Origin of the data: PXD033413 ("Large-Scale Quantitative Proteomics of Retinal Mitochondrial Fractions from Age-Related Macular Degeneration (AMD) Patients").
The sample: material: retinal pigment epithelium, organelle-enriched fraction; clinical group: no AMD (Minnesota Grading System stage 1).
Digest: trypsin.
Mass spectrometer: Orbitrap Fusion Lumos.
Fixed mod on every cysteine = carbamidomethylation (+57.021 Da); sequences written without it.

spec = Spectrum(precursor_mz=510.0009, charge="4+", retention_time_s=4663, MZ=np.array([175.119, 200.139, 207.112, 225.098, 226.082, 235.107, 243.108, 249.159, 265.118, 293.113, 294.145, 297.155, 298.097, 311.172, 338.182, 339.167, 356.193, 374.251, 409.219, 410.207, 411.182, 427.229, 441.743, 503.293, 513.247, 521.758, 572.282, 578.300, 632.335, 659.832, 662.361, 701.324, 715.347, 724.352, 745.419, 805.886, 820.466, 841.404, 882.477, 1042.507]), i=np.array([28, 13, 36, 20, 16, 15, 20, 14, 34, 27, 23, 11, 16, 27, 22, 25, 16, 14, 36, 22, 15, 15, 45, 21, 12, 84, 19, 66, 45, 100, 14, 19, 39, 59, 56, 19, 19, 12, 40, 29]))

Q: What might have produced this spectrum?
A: QNIAYEYLCHLEEAKR - confident

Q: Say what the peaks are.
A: y(1) 175.119, y(3) 374.251, y(4) 503.293, y(5) 632.335, y(6) 745.419, y(7) 882.477, y(7)^2 441.743, y(8) 1042.507, y(8)^2 521.758, y(9)^2 578.300, y(10)^2 659.832, y(11)^2 724.352, y(12)^2 805.886, y(13)^2 841.404, b(2) 243.108, b(3) 356.193, b(4) 427.229, y(8)-NH3^2 513.247, y(11)-H2O^2 715.347, b(2)-H2O 225.098, b(2)-NH3 226.082, b(3)-H2O 338.182, b(3)-NH3 339.167, b(4)-H2O 409.219, b(4)-NH3 410.207, b(5)-H2O 572.282, b(6)-H2O 701.324, internal-AK 200.139, internal-AY-CO 207.112, internal-AY 235.107, internal-YE-CO 265.118, internal-YE 293.113, internal-CH 298.097, internal-LCH 411.182